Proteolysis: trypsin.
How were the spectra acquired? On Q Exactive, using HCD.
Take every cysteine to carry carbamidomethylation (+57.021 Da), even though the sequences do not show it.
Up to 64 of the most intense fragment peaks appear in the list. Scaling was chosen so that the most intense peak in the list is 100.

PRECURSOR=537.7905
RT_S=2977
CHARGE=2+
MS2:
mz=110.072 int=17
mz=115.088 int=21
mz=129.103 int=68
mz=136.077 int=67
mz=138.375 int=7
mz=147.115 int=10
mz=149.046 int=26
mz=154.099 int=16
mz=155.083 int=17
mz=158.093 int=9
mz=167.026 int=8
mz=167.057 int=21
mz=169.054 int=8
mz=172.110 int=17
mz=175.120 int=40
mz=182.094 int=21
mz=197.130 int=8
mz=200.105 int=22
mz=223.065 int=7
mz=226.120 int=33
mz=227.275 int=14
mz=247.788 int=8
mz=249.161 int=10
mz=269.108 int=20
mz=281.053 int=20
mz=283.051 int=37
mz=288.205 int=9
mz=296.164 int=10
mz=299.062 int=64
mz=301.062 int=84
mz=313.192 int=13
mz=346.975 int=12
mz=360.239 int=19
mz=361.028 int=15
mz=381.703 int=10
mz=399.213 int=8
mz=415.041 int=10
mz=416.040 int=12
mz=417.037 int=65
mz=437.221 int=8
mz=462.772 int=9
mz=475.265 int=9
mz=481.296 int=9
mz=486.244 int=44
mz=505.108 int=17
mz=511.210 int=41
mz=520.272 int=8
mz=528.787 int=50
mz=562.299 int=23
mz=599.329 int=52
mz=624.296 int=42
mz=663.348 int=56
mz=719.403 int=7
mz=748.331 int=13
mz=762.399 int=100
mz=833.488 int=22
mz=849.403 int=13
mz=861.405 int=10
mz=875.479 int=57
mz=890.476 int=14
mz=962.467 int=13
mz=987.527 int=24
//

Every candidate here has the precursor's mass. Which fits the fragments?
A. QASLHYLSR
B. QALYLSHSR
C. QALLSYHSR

The answer is B. Matched b and y ion counts: 3 for A, 9 for B and 7 for C.

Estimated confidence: 0.99
Fragment annotation: immonium H 110.072, immonium Y 136.077, y1-NH3 158.093, a2 172.110, y1 175.120, b2-H2O 182.094, b2 200.105, b3-NH3 296.164, b3 313.192, y6++ 381.703, y3 399.213, y4 486.244, prec-H2O++ 528.787, y5 599.329, y6 762.399, y7 875.479